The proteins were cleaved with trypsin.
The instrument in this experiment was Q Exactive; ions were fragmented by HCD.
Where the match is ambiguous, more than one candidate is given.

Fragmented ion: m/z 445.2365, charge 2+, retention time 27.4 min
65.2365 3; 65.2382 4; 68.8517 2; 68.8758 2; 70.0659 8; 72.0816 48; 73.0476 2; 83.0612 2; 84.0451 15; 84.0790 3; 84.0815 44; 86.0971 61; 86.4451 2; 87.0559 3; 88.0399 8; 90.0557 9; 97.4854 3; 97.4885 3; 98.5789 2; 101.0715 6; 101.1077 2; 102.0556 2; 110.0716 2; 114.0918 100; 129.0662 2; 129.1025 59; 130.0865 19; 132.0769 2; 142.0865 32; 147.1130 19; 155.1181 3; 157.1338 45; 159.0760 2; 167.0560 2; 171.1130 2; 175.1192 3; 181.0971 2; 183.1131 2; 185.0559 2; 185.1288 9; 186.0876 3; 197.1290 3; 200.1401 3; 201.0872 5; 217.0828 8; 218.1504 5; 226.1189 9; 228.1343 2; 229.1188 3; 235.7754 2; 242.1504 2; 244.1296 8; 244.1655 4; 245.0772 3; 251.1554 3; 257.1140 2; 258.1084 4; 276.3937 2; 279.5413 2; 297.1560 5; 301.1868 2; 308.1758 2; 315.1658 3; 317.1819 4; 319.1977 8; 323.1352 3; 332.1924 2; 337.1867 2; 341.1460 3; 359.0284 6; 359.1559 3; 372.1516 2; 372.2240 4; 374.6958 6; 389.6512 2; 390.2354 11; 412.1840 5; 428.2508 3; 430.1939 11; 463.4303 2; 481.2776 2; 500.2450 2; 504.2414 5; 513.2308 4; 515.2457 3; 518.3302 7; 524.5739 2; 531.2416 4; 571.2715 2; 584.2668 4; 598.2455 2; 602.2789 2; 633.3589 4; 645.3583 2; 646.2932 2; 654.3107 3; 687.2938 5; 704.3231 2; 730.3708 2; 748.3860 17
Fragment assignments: 72.0816 (imm(V)) | 84.0815 (imm(K-NH3)) | 88.0399 (imm(D)) | 101.1077 (imm(K)) | 114.0918 (a1) | 129.1025 (y1-H2O) | 130.0865 (y1-NH3) | 142.0865 (b1) | 147.1130 (y1) | 200.1401 (y2-H2O) | 218.1504 (y2) | 226.1189 (int ATA-H2O) | 229.1188 (a2) | 244.1296 (int ATA) | 251.1554 (y5-NH3++) | 257.1140 (b2) | 301.1868 (y3-H2O) | 308.1758 (y6-H2O++) | 315.1658 (int DKA) | 317.1819 (y6++) | 319.1977 (y3) | 359.1559 (int DDK) | 372.2240 (y4-H2O) | 374.6958 (y7++) | 390.2354 (y4) | 430.1939 (int DDKA) | 518.3302 (y5) | 571.2715 (b5) | 633.3589 (y6) | 654.3107 (b6-H2O) | 730.3708 (y7-H2O) | 748.3860 (y7)
Rank 1: [Acetyl]-VDDKATAK - 0.99
PTMs: acetylation on the N-terminus | Theoretical neutral mass: 888.4553 Da | Precursor error: +3.6 ppm | Share of listed intensity explained: 59% | Bonds covered: 7 of 7 | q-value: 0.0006